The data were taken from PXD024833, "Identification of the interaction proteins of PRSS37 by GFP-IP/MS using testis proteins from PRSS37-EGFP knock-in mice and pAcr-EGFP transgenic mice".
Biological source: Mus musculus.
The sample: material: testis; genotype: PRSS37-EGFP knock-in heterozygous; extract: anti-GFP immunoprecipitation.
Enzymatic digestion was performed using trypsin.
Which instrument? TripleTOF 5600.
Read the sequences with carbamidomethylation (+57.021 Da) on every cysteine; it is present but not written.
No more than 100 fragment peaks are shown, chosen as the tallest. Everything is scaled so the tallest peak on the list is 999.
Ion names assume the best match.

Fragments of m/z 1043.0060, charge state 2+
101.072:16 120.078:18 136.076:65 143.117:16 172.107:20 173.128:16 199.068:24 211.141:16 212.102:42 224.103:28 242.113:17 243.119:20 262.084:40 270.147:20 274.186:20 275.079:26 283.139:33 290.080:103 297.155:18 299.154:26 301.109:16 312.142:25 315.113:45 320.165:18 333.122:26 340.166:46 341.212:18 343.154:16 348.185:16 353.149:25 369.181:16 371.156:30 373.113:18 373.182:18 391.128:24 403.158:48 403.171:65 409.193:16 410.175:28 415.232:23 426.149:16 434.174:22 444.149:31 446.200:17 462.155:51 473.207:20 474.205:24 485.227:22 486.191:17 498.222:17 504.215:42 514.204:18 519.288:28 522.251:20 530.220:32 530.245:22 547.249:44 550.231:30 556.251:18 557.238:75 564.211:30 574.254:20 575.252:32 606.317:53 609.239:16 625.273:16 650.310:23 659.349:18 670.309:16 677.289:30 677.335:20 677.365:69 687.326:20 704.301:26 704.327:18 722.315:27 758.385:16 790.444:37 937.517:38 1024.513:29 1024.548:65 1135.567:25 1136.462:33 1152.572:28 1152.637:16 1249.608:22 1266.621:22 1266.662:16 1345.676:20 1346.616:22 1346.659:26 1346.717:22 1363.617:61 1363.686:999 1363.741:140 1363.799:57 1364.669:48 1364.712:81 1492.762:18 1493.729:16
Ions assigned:
- y(5), 519.288
- y(6), 606.317
- y(7), 677.365
- y(8), 790.444
- y(9), 937.517
- y(10), 1024.548
- y(12), 1266.662
- y(13), 1363.686
- b(3), 333.122
- b(5), 575.252
- b(6), 722.315
- y(7)-H2O, 659.349
- y(11)-NH3, 1135.567
- y(12)-NH3, 1249.608
- y(13)-H2O, 1345.676
- y(13)-NH3, 1346.659
- y(14)-H2O, 1492.762
- y(14)-NH3, 1493.729
- b(3)-H2O, 315.113
- b(4)-H2O, 444.149
- b(5)-H2O, 557.238
- b(6)-H2O, 704.301
- internal PN, 212.102
- internal CE, 290.080
- internal TCE, 391.128
- internal TCEL, 504.215
- internal CELF, 550.231
- Imm-Q, 101.072
- Imm-F, 120.078
Possible identities:
* ATCELFPNQSFLASGSSIR (prob. 0.99)
PTMs: only the fixed ones
Formula: C90H141N25O30S
Monoisotopic mass: 2083.9997 Da
Mass error: -1.1 ppm
Explained intensity: 50%
Bonds covered: 10 of 18
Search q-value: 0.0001
Precursor neutral mass: 2083.997 Da
Stretches of unproven order: A1-C3, E4-L5, N8-Q9, G15-R19